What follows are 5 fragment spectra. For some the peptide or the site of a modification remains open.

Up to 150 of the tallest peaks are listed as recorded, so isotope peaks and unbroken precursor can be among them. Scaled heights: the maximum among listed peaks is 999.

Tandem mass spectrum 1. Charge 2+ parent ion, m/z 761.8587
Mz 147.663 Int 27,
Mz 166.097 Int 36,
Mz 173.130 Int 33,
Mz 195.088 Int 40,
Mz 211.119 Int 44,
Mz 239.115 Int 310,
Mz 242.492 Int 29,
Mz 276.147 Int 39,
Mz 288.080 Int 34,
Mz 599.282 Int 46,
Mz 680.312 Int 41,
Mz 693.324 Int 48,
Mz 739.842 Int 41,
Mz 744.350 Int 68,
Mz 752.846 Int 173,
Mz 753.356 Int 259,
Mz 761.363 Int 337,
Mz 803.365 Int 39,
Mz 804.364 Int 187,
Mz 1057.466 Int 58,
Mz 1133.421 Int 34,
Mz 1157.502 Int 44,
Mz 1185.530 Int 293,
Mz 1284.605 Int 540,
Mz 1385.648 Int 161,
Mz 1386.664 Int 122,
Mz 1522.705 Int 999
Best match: HTVGAITEDTNTNK and a sodium ion in place of a proton (+21.982 Da), position not fixed by the fragments (prob. 40%); alternatively anything else (prob. 60%)
Annotated peaks:
1522.705: prec
1284.605: y12
239.115: b2
1185.530: y11
753.356: prec-NH3 2+
752.846: prec-H2O 2+
1385.648: y13
1057.466: y9
693.324: y13 2+
211.119: a2

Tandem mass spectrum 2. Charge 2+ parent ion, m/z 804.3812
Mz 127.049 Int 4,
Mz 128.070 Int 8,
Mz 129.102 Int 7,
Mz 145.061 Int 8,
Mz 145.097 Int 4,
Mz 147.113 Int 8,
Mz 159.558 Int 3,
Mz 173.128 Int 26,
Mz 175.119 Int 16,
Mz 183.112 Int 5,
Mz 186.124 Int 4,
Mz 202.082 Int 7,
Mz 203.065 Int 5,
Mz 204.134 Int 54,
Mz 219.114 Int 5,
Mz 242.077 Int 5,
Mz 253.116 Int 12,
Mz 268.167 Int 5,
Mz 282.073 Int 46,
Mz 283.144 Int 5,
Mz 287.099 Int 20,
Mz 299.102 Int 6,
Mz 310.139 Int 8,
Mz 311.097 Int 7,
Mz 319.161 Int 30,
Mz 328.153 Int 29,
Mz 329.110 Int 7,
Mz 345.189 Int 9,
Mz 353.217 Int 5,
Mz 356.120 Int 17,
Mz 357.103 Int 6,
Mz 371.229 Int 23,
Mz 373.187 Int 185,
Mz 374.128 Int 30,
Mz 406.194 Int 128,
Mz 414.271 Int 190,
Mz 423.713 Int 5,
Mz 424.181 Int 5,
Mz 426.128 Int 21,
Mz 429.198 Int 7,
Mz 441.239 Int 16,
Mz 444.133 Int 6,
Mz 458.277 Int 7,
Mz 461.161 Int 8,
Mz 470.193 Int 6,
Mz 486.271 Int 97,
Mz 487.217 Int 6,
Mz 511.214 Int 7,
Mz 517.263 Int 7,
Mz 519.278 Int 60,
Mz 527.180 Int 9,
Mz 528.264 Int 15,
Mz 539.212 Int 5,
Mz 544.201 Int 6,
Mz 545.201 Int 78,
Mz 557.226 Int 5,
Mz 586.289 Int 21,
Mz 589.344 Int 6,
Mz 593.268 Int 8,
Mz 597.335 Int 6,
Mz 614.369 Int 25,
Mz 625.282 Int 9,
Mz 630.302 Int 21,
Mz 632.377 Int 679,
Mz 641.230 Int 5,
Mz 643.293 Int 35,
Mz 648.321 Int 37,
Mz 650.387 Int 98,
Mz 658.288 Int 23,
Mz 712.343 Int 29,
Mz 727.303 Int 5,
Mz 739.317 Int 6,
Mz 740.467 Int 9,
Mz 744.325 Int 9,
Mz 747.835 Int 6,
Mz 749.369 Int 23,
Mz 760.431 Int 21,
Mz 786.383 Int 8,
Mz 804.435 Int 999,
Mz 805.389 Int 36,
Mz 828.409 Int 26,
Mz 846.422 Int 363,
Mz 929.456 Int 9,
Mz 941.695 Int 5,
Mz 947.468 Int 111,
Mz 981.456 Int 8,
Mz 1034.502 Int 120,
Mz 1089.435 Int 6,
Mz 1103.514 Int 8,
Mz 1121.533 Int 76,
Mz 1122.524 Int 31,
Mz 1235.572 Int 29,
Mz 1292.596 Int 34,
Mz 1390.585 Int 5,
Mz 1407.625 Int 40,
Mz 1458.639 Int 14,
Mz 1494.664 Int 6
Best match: LSNGNSSTPTEISDGK picked at isotope +1 (prob. 60%); alternatively LSN(+0.98)GNSSTPTEISDGK (prob. 40%)
The 1 Da shift has two readings: isotope or deamidation.
Protein: Uncharacterized protein LOC113493835 (LOC113493835, A0A7E5VHI4)
Annotated peaks for the first candidate:
846.422: y8
406.194: y4
1034.502: y10
947.468: y9
1121.533: y11
519.278: y5
204.134: y2
648.321: y6
643.293: internal-PTEISD
1292.596: y13
319.161: y3
328.153: internal-PTE
1235.572: y12
173.128: a2
828.409: y8-H2O
749.369: y7
528.264: internal-PTEIS
929.456: y9-H2O
147.113: y1
310.139: internal-PTE-H2O
1103.514: y11-H2O
129.102: y1-H2O
429.198: internal-TPTE
423.713: y8 2+
183.112: b2-H2O
186.124: y2-H2O

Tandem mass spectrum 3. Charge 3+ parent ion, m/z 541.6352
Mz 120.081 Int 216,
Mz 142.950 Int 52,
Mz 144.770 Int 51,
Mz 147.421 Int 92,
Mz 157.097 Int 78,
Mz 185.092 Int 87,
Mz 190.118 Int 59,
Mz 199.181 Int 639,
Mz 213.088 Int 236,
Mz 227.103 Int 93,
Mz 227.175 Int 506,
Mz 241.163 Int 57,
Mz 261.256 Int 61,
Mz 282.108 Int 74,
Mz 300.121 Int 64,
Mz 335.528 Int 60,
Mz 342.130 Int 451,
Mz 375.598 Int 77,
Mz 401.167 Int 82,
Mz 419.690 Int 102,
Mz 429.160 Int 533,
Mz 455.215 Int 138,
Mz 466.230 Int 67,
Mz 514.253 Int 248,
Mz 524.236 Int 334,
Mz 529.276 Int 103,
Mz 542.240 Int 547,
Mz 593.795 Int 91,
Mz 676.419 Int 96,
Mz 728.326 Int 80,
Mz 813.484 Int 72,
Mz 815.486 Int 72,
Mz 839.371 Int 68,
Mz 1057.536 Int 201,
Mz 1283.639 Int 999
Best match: LLLPEN(+0.98)EHGAFLIR (prob. 85%); alternatively anything else (prob. 15%)
Monoisotopic mass: 1621.8828 Da
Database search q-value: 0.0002
Annotated peaks:
1283.639: y11
199.181: a2
227.175: b2
342.130: internal-PEN(+0.98)
120.081: immonium F
1057.536: y9
455.215: internal-LPEN(+0.98)
529.276: y9 2+
676.419: y6
227.103: internal-PE
593.795: y10 2+
813.484: y7

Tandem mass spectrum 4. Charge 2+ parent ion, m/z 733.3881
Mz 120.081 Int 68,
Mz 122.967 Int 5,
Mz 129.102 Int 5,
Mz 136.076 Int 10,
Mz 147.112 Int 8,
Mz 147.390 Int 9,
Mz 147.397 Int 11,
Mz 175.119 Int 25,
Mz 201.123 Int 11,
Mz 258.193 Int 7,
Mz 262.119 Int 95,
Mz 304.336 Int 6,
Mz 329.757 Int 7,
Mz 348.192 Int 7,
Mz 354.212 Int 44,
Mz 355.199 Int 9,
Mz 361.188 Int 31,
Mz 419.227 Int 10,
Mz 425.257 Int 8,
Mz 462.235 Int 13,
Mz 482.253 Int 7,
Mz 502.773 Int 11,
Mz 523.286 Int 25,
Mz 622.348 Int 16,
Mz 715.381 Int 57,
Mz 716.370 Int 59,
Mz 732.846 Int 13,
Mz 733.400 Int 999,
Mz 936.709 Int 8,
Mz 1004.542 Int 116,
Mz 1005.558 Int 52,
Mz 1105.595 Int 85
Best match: (+43.01)-AFVTPADVVGGVYK (prob. 35%); alternatively anything else (prob. 65%)
Annotated peaks:
1004.542: y10
262.119: b2
1105.595: y11
120.081: immonium F
361.188: b3
523.286: y5
622.348: y6
462.235: b4
502.773: y10 2+
201.123: internal-VT
136.076: immonium Y
147.112: y1
348.192: internal-FVT
129.102: y1-H2O

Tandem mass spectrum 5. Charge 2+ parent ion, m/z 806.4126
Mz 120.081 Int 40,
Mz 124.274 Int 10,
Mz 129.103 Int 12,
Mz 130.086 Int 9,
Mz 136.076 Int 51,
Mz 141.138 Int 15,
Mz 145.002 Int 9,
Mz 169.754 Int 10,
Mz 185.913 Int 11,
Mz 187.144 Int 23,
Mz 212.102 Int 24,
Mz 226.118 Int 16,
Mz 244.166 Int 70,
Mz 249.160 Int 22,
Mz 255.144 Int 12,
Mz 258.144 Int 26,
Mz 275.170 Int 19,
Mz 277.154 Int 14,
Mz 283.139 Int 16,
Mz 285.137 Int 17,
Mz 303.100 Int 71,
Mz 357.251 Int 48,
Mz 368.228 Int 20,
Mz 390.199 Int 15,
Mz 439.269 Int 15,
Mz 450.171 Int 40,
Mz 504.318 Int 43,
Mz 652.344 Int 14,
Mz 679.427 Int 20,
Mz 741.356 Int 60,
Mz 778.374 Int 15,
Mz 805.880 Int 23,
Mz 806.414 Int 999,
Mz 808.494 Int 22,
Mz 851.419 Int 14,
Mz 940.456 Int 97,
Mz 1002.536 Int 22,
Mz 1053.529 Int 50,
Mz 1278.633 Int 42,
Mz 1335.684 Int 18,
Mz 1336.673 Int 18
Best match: LYGPGALAQGFFN(+0.98)QK (prob. 98%)
Monoisotopic mass: 1610.8093 Da
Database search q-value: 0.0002
Annotated peaks:
806.414: prec 2+
940.456: y8
741.356: y6
136.076: immonium Y
1053.529: y9
1278.633: y12
120.081: immonium F
258.144: y2-NH3
212.102: internal-GPG
249.160: a2
275.170: y2
1335.684: y13
226.118: internal-PGA
283.139: internal-GPGA
390.199: y3
277.154: b2
129.103: y1-H2O
130.086: y1-NH3

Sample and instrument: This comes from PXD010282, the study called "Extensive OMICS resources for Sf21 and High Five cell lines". Species in the dataset: Spodoptera frugiperda and Trichoplusia ni. Protein digestion was performed with trypsin. These are deconvoluted peaks, so an ion of higher charge, the precursor included, can appear at its 1+ m/z.